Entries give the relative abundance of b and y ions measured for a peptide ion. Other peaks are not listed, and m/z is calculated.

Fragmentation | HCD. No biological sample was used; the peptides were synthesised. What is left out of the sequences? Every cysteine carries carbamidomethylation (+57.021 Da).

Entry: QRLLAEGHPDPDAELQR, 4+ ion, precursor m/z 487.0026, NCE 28
peak 175.12 17 y1
peak 208.63 6 y3^2
peak 256.17 2 b4^2
peak 273.16 1 y4^2
peak 285.17 6 b2
peak 303.18 45 y2
peak 308.67 1 y5^2
peak 373.20 3 b10^3
peak 398.25 12 b3
peak 414.71 4 y7^2
peak 416.26 90 y3
peak 443.89 2 b12^3
peak 453.25 12 b8^2
peak 511.34 11 b4
peak 545.30 39 y4
peak 559.29 91 b10^2
peak 582.37 5 b5
peak 589.28 2 y10^2
peak 607.82 11 b11^2
peak 616.34 21 y5
peak 665.33 100 b12^2
peak 700.85 58 b13^2
peak 711.41 5 b6
peak 717.83 6 y13^2
peak 731.37 5 y6
peak 765.37 22 b14^2
peak 768.44 5 b7
peak 828.42 7 y7
peak 905.50 22 b8
peak 1040.50 5 y9
peak 1117.57 4 b10

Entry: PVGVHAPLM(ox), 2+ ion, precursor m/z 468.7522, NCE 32
peak 166.05 100 y1
peak 197.13 25 b2
peak 245.64 7 b5^2
peak 254.15 13 b3
peak 279.14 30 y2
peak 281.16 18 b6^2
peak 329.69 16 b7^2
peak 353.22 15 b4
peak 376.19 85 y3
peak 386.23 5 b8^2
peak 447.23 30 y4
peak 490.28 26 b5
peak 561.31 64 b6
peak 584.29 13 y5
peak 658.37 7 b7
peak 683.35 4 y6
peak 740.38 41 y7
peak 771.45 15 b8
peak 839.44 18 y8

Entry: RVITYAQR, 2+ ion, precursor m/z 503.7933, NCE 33
peak 175.12 100 y1
peak 256.18 7 b2
peak 303.18 5 y2
peak 352.71 7 b6^2
peak 369.26 10 b3
peak 374.21 5 y3
peak 470.31 18 b4
peak 537.28 8 y4
peak 633.37 45 b5
peak 638.33 27 y5
peak 704.41 57 b6
peak 751.41 49 y6
peak 832.47 56 b7
peak 850.48 66 y7

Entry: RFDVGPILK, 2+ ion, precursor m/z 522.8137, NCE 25
peak 147.11 61 y1
peak 260.20 59 y2
peak 288.15 2 b5^2
peak 304.18 2 b2
peak 336.68 37 b6^2
peak 371.23 1 y7^2
peak 393.22 10 b7^2
peak 419.20 43 b3
peak 449.76 7 b8^2
peak 470.33 5 y4
peak 518.27 8 b4
peak 527.36 6 y5
peak 575.29 33 b5
peak 626.42 36 y6
peak 672.35 2 b6
peak 741.45 4 y7
peak 785.43 100 b7
peak 888.52 4 y8
peak 898.51 69 b8

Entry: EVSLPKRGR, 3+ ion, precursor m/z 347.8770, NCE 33
peak 175.12 7 y1
peak 232.14 6 y2
peak 258.67 3 y4^2
peak 307.20 100 y5^2
peak 363.74 15 y6^2
peak 388.24 2 y3
peak 407.26 90 y7^2
peak 456.79 6 y8^2
peak 516.34 3 y4
peak 613.39 17 y5

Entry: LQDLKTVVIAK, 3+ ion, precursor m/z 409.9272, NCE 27
peak 147.11 33 y1
peak 215.65 2 y4^2
peak 218.15 52 y2
peak 242.15 33 b2
peak 315.71 2 y6^2
peak 331.23 37 y3
peak 350.21 4 b6^2
peak 357.18 46 b3
peak 379.76 22 y7^2
peak 399.74 2 b7^2
peak 430.30 54 y4
peak 436.30 48 y8^2
peak 449.27 2 b8^2
peak 470.26 7 b4
peak 493.82 100 y9^2
peak 529.37 28 y5
peak 557.85 91 y10^2
peak 598.36 4 b5
peak 630.42 76 y6
peak 699.40 11 b6
peak 758.51 22 y7
peak 798.47 7 b7
peak 871.60 7 y8
peak 897.54 9 b8